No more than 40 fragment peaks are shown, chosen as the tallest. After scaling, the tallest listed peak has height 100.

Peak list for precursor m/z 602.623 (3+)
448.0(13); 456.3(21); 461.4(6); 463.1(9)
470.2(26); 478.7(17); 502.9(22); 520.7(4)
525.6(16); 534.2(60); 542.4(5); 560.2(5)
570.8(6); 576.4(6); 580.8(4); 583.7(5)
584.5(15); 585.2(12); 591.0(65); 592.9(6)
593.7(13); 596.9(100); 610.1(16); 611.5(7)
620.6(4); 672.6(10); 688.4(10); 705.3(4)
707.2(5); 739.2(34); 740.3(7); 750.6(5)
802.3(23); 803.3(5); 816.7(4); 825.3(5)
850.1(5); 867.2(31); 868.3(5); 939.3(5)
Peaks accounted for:
463.1 → y(4)
470.2 → b(6)(2+)
502.9 → y(8)(2+)
525.6 → b(7)-17(2+) or b(7)-18(2+)
534.2 → b(7)(2+)
560.2 → b(3)
596.9 → precursor-18(3+)
610.1 → y(5)
672.6 → b(9)(2+)
688.4 → b(4)
739.2 → y(6)
740.3 → y(6) M+1
802.3 → b(5)
803.3 → b(5) M+1
867.2 → y(7)
868.3 → y(7) M+1
939.3 → b(6)
Sequence: [TMT6plex]-C[Carbamidomethyl]IGQNHQEFSSNR (confidence 0.99)
Elemental formula: C71[13C]4H117N24[15N]O25S; Theoretical neutral mass: 1804.8478 Da; Organism: Saccharomyces cerevisiae; Stretches of unproven order: C1-G3, S10-R13

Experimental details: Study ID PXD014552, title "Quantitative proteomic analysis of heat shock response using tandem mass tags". organism=Saccharomyces cerevisiae. Recorded for this sample: run type: fraction series; method: TMT 2-plex, multinotch SPS-MS3, Orbitrap Fusion; fraction: fraction 14. Fragment m/z values are accurate only to about 0.5.